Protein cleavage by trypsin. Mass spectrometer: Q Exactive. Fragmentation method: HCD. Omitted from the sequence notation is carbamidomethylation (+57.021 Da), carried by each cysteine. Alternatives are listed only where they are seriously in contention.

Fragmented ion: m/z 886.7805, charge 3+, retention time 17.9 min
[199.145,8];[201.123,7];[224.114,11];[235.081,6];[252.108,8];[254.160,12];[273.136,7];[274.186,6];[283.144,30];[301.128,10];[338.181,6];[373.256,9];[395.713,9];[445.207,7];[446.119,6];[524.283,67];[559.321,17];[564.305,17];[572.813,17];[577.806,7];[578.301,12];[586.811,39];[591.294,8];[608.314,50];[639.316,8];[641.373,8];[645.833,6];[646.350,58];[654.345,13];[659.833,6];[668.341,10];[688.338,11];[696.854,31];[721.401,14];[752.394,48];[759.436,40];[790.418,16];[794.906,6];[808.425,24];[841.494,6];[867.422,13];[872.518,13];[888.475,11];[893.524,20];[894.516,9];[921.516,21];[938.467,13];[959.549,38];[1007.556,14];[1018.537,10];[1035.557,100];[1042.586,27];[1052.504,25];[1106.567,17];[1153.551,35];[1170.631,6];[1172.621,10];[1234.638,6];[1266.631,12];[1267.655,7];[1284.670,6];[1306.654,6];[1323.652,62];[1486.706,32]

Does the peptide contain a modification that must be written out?
No, none.

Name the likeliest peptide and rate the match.
RPAPADLSINHYGLTNADLDTTFR
Est. probability: 0.99

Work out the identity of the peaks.
201.12 internal LS, 224.11 internal NH-CO, 252.11 internal NH, 254.16 b2, 273.14 internal HY-CO, 301.13 internal HY, 395.71 b8-H2O(2+), 524.28 y4, 577.81 b11-H2O(2+), 578.30 b11-NH3(2+), 586.81 b11(2+), 591.29 b6-NH3, 608.31 b6, 639.32 y5, 659.83 b12-NH3(2+), 668.34 b12(2+), 688.34 b13-NH3(2+), 696.85 b13(2+), 721.40 b7, 752.39 y6, 790.42 b8-H2O, 794.91 b15-H2O(2+), 808.43 b8, 867.42 y7, 893.52 a9, 921.52 b9, 938.47 y8, 1007.56 a10, 1018.54 b10-NH3, 1035.56 b10, 1052.50 y9, 1153.55 y10, 1172.62 b11, 1266.63 y11, 1323.65 y12, 1486.71 y13

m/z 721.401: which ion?
Identity of m/z 721.401: b7 - the first 7 residues (RPAPADL), charge 1+.

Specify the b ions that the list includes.
b2, b6, b7, b8, b9, b10, b11, b12 and b13.